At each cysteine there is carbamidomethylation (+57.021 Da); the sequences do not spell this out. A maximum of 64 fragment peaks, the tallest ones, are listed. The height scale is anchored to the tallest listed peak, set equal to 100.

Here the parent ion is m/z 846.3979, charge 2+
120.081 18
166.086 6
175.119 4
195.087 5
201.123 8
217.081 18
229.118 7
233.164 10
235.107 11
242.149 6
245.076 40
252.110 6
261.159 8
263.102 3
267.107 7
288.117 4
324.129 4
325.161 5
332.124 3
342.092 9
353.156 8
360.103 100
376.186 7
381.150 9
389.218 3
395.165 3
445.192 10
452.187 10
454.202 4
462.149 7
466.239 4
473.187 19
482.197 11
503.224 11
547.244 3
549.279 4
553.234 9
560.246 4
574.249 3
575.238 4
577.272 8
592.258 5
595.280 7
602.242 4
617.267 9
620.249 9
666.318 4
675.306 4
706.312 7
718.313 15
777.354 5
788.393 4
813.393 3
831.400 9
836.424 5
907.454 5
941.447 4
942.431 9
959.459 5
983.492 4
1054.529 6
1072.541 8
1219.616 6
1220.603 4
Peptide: DEDLFLQLTGGHEAF
Posterior probability: 99%
Runners-up: nothing close
Molecular formula: C76H110N18O26 | Theoretical neutral mass: 1690.7839 Da | Error: -1.5 ppm | Cleavages seen: 11 of 14 | From protein: Fermitin family homolog 3 (FERMT3, Q86UX7) | Location: 653-667 | Organism: Homo sapiens | Observed mass: 1690.781 Da | Residues whose order the peaks leave open: D1-E2, H12-A14
Assigned peaks:
* 120.081 = immonium F
* 166.086 = y1
* 195.087 = int(GH)
* 201.123 = int(DL-CO)
* 217.081 = a2
* 229.118 = int(DL)
* 233.164 = int(LF-CO)
* 242.149 = int(LQ)
* 245.076 = b2
* 252.110 = int(GGH)
* 261.159 = int(LF)
* 267.107 = int(HE)
* 324.129 = int(GHE)
* 342.092 = b3-H2O
* 353.156 = int(TGGH)
* 360.103 = b3
* 376.186 = int(DLF)
* 381.150 = int(GGHE)
* 389.218 = int(FLQ)
* 395.165 = int(GHEA)
* 445.192 = a4
* 473.187 = b4
* 503.224 = y4
* 560.246 = y5
* 592.258 = a5
* 602.242 = b5-H2O
* 617.267 = y6
* 620.249 = b5
* 718.313 = y7
* 813.393 = y8-H2O
* 831.400 = y8
* 941.447 = y9-H2O
* 942.431 = y9-NH3
* 959.459 = y9
* 1054.529 = y10-H2O
* 1072.541 = y10
* 1219.616 = y11

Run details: This one is from Homo sapiens. Sample details: clinical group: rheumatoid arthritis; material: CD4+ T cells; treatment: tocilizumab; time: 4 months; method: LC-MS/MS Q Exactive. Fragmentation = HCD.